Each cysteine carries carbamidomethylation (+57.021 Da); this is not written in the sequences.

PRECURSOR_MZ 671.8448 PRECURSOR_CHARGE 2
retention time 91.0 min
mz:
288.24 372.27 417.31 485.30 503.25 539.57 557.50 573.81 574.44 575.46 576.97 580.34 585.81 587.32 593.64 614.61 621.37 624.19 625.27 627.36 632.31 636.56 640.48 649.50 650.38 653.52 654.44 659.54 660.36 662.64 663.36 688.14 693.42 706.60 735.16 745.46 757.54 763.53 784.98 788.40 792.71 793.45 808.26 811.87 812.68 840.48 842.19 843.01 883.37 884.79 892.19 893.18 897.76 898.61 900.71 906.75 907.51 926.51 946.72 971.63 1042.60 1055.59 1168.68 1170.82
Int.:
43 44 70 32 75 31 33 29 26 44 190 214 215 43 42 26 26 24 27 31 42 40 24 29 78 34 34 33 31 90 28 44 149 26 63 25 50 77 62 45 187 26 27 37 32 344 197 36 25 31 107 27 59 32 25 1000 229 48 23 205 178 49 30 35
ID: TAQAMFIYELR
Posterior probability: 50%
Not ruled out: TAQAMFIYEIR (50%)
Observed mass: 1341.675 Da
Peak identities under the best match:
840.48: y6+
585.81: y9++
580.34: y4+
971.63: y7+
576.97: y9-H2O++
1042.60: y8+
693.42: y5+
662.64: prec-H2O++
650.38: b6+
763.53: b7+
503.25: b5+
417.31: y3+
1055.59: b9+
926.51: b8+
372.27: b4+
288.24: y2+
632.31: b6-H2O+
485.30: b5-H2O+
1168.68: b10+
621.37: y10++
745.46: b7-H2O+

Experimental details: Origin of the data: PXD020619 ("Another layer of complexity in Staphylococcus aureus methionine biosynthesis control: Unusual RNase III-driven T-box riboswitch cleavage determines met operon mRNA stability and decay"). The sample was obtained from Staphylococcus aureus subsp. aureus str. Newman. Conditions of this sample: strain: Newman; material: cells; medium: chemically defined medium without methionine; treatment: methionine addition after methionine deprivation; dose: 10 mM methionine; time: 240 min after methionine addition; method: Orbitrap Elite, label-free. The proteins were cleaved with trypsin. Fragmented using CID. Fragment masses are of low resolution, good to about 0.5 m/z.